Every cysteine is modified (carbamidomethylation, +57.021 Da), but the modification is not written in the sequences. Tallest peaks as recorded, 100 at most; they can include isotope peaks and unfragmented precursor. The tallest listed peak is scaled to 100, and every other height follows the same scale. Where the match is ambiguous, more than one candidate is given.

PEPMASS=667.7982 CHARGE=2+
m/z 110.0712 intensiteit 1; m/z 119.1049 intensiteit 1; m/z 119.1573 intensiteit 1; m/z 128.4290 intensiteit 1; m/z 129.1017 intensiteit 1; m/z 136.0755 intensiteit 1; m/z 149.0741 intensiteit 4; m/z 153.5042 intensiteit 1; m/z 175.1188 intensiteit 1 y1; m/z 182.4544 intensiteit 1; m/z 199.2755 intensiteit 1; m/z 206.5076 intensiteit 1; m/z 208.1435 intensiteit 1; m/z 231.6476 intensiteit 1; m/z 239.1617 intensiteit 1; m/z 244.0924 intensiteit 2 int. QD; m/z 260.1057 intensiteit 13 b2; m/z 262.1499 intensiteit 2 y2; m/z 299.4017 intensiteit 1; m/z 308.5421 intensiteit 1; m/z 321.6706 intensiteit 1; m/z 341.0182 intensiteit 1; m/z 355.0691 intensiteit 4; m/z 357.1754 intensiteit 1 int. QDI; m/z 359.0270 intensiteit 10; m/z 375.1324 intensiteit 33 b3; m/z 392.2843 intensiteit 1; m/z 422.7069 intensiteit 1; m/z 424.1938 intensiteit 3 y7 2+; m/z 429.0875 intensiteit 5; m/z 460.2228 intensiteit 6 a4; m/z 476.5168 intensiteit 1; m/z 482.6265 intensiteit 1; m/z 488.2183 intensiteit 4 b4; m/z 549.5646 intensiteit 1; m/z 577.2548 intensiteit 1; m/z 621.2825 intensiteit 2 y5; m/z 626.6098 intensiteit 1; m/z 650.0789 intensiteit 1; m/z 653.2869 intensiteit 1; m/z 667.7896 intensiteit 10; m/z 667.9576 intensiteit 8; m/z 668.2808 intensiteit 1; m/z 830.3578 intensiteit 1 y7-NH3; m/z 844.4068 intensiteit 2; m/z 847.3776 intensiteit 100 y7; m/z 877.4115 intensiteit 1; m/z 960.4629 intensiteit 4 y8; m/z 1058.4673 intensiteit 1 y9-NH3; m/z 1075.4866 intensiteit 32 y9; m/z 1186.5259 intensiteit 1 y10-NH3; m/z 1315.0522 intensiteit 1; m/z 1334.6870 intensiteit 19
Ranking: {"MQDIPEETESR": 0.99}
Modifications: none | Monoisotopic mass: 1333.5820 Da | Source protein: Rho guanine nucleotide exchange factor 2 (ARHGEF2, Q92974) | Precursor neutral mass: 1333.582 Da | Order not fixed by the main ion series: M1-Q2, P5-E6, E7-E9

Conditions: Species: Homo sapiens. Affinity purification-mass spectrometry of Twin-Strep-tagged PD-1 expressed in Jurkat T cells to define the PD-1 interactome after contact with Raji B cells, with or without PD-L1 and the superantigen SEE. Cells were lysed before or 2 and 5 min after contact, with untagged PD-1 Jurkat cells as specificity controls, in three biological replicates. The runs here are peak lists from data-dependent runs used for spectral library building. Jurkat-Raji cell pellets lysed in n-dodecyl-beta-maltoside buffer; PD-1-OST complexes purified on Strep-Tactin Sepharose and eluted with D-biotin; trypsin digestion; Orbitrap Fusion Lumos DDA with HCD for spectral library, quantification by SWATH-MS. Sample conditions: strain: Jurkat T cells with Raji B cells; material: cell lysate; extract: Strep-Tactin affinity purification of PD-1 complexes. Proteolysis was carried out with trypsin. Spectra were acquired on Orbitrap Fusion Lumos. Where isotope peaks gave a fragment's charge, it was converted to its singly charged m/z.